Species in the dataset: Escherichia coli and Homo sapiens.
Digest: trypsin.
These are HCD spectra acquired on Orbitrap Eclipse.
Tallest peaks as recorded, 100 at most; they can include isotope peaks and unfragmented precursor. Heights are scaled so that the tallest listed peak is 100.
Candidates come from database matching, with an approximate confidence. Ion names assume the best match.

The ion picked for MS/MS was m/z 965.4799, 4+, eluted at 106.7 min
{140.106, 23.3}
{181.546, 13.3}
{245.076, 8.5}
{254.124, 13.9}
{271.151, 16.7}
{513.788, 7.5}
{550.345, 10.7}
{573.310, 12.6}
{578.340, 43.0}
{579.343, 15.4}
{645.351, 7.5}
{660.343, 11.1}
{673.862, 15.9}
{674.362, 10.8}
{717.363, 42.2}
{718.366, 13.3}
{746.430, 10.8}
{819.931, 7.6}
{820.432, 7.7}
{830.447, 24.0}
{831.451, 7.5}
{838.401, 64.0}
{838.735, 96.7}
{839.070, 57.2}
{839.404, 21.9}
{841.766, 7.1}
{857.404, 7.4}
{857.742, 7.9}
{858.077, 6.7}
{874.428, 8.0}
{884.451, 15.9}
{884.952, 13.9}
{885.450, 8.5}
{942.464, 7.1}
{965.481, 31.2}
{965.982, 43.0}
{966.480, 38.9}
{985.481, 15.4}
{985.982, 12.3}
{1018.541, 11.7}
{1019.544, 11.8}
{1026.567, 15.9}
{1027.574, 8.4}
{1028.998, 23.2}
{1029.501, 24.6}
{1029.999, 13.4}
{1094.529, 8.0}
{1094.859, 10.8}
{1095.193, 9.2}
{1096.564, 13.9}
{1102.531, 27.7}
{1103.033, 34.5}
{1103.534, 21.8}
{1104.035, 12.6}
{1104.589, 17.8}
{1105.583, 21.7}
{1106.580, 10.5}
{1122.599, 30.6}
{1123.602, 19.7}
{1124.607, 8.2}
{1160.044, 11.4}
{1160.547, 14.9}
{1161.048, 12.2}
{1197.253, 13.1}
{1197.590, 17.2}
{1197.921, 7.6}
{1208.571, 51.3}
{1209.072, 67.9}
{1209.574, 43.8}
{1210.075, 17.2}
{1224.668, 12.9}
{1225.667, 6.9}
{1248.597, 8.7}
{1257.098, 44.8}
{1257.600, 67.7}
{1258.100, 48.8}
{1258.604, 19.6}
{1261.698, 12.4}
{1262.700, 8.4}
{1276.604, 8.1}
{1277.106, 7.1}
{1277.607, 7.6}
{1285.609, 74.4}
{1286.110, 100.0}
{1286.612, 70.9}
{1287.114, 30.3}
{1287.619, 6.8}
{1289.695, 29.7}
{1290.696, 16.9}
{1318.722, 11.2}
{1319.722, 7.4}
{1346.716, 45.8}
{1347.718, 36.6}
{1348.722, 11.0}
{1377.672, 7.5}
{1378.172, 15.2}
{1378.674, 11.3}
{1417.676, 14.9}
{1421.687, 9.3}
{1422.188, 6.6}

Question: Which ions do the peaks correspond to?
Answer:
| m/z | ion |
|---|---|
| 573.310 | y7 |
| 660.343 | y8 |
| 717.363 | y9 |
| 830.447 | y10 |
| 1026.567 | y12 |
| 513.788 | y12^2 |
| 1224.668 | y14 |
| 819.931 | y17^2 |
| 884.451 | y18^2 |
| 985.481 | y20^2 |
| 1028.998 | y21^2 |
| 1102.531 | y22^2 |
| 1160.044 | y23^2 |
| 1208.571 | y24^2 |
| 1257.098 | y25^2 |
| 838.401 | y25^3 |
| 1285.609 | y26^2 |
| 857.404 | y26^3 |
| 1377.672 | y27^2 |
| 1094.529 | y33^3 |
| 271.151 | b2 |
| 578.340 | b5 |
| 746.430 | b7 |
| 1018.541 | b10 |
| 1105.583 | b11 |
| 1289.695 | b12 |
| 645.351 | b12^2 |
| 1346.716 | b13 |
| 673.862 | b13^2 |
| 1276.604 | y26-H2O^2 |
| 254.124 | b2-NH3 |
| 550.345 | a5 |
| 1261.698 | a12 |
| 1318.722 | a13 |
| 965.481 | p^4 |
| 245.076 | int(DE) |
| 579.343 | b5 iso1 |
| 674.362 | b13^2 iso1 |
| 718.366 | y9 iso1 |
| 820.432 | y17^2 iso1 |
| 831.451 | y10 iso1 |
| 838.735 | y25^3 iso1 |
| 839.070 | y25^3 iso2 |
| 839.404 | y25^3 iso3 |
| 857.742 | y26^3 iso1 |
| 858.077 | y26^3 iso2 |
| 884.952 | y18^2 iso1 |
| 885.450 | y18^2 iso2 |
| 985.982 | y20^2 iso1 |
| 1019.544 | b10 iso1 |
| 1027.574 | y12 iso1 |
| 1029.501 | y21^2 iso1 |
| 1029.999 | y21^2 iso2 |
| 1094.859 | y33^3 iso1 |
| 1095.193 | y33^3 iso2 |
| 1103.033 | y22^2 iso1 |
| 1103.534 | y22^2 iso2 |
| 1104.035 | y22^2 iso3 |
| 1106.580 | b11 iso1 |
| 1160.547 | y23^2 iso1 |
| 1161.048 | y23^2 iso2 |
| 1209.072 | y24^2 iso1 |
| 1209.574 | y24^2 iso2 |
| 1210.075 | y24^2 iso3 |
| 1225.667 | y14 iso1 |
| 1257.600 | y25^2 iso1 |
| 1258.100 | y25^2 iso2 |
| 1258.604 | y25^2 iso3 |
| 1262.700 | a12 iso1 |
| 1277.106 | y26-H2O^2 iso1 |
| 1277.607 | y26-H2O^2 iso2 |
| 1286.110 | y26^2 iso1 |
| 1286.612 | y26^2 iso2 |
| 1287.114 | y26^2 iso3 |
| 1290.696 | b12 iso1 |
| 1319.722 | a13 iso1 |
| 1347.718 | b13 iso1 |
| 1348.722 | b13 iso2 |
| 1378.172 | y27^2 iso1 |
| 1378.674 | y27^2 iso2 |

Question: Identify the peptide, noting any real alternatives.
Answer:
1. NRPPLPAGTNSK(+56.03)GPPDFSSDEEREPTPVLGSGAAAAGR (0.90)

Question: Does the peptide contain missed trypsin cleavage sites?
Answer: Missed after R23; count 1.